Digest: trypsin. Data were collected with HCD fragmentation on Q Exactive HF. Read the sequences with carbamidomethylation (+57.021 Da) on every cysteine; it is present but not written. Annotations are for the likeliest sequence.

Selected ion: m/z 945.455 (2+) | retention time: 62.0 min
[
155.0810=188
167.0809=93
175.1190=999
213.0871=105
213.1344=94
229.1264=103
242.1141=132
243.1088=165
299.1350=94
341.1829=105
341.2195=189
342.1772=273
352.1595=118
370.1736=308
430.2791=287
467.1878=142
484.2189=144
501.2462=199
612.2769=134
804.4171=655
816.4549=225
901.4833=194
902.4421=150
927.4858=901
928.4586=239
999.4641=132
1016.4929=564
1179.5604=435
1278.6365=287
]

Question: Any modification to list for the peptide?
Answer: No, there is none to report.

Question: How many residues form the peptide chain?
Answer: It contains 17 residues.

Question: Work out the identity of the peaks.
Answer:
175.1190	y1 +R
804.4171	y6
1016.4929	y8 +PD
1179.5604	y9 +Y
1278.6365	y10 +V
155.0810	b2 +PG
242.1141	b3 +S
299.1350	b4 +G
370.1736	b5 +A
484.2189	b6 +N
612.2769	b7 +Q
999.4641	y8-NH3
352.1595	b5-H2O
467.1878	b6-NH3
342.1772	a5
213.0871	PD internal
243.1088	NQ internal
341.1829	PDK internal

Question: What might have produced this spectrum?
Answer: PGSGANQVYPDKQNMQR
Confidence: 99%

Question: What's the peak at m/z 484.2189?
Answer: The signal at m/z 484.2189 is annotated b6: the first 6 residues (PGSGAN), charge 1+.